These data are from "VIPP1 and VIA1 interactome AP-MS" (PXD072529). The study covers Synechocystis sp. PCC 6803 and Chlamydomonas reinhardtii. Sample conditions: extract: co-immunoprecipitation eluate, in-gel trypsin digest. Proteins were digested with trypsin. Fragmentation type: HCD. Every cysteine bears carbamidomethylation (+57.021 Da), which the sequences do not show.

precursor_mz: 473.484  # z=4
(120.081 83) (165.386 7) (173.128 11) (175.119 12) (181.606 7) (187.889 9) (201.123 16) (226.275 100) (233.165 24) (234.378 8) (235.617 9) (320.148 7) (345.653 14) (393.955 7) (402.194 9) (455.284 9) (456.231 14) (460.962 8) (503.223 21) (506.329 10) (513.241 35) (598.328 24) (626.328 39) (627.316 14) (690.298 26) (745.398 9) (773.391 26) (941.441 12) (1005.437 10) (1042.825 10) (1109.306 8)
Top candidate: GRPDSLFLSDISM[+15.9949]SGHR
ID confidence: near certain
Close rivals: -
Chemical formula: C79H127N25O27S | Cleavages seen: 8 of 16 | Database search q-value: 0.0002 | Measured neutral mass: 1889.907 Da
What each peak is: Imm-F 120.081; internal-SL-CO 173.128; y1 175.119; internal-SL 201.123; y6²⁺ 345.653; y7²⁺ 402.194; y4 456.231; y9²⁺ 503.223; b5 513.241; a6 598.328; b6 626.328; y6 690.298; a7 745.398; b7 773.391; y9-CH4SO 941.441; y9 1005.437